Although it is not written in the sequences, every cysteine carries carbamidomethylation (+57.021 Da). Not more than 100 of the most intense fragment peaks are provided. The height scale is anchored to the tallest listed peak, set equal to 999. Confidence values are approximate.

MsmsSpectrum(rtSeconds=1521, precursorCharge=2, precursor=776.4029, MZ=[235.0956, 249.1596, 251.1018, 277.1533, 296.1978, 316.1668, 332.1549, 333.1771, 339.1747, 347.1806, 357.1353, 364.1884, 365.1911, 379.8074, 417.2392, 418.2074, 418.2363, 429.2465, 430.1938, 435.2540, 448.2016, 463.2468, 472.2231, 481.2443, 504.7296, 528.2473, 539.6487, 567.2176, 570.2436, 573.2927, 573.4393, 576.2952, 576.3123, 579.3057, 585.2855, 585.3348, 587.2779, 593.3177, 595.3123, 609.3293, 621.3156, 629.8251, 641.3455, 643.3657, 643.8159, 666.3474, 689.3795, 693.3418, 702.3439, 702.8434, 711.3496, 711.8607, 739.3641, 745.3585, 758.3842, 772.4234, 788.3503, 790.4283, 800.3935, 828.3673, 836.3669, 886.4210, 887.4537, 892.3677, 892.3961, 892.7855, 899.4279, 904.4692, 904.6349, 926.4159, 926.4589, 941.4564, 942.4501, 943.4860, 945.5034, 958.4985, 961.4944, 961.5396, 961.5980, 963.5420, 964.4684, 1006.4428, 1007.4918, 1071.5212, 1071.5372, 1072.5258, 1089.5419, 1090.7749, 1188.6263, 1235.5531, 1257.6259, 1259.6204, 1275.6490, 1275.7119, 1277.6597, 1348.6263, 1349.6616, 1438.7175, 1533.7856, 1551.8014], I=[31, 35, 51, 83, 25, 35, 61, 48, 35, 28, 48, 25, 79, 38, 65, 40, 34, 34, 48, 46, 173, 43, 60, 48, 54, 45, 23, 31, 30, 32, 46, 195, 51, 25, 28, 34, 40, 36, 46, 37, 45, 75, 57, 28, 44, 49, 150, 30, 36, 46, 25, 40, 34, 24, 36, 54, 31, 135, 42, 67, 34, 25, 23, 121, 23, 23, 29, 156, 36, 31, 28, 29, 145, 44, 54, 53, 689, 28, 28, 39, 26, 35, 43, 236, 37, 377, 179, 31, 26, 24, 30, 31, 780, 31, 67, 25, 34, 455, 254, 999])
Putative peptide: LYSVQGNTLKDEGK [99%]
Mods: none | Elemental formula: C67H110N18O24 | Calculated monoisotopic mass: 1550.7940 Da | Error: -1.8 ppm | Backbone bonds with an ion: 11 of 13
Ions assigned:
333.18 → y3
448.20 → y4
576.30 → y5
689.38 → y6
790.43 → y7
904.47 → y8
961.49 → y9
481.24 → y9(2+)
1089.54 → y10
1188.63 → y11
1275.65 → y12
1438.72 → y13
277.15 → b2
364.19 → b3
463.25 → b4
430.19 → y4-H2O
772.42 → y7-H2O
887.45 → y8-NH3
943.49 → y9-H2O
1071.54 → y10-H2O
1072.53 → y10-NH3
1257.63 → y12-H2O
629.83 → y12-NH3(2+)
711.35 → y13-NH3(2+)
573.29 → b5-H2O
745.36 → b7-NH3
958.50 → b9-H2O
249.16 → a2
1551.80 → parent
251.10 → YS internal

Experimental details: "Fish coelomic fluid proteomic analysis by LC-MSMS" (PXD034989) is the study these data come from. The peptides come from proteins digested with trypsin. Which instrument? timsTOF Pro.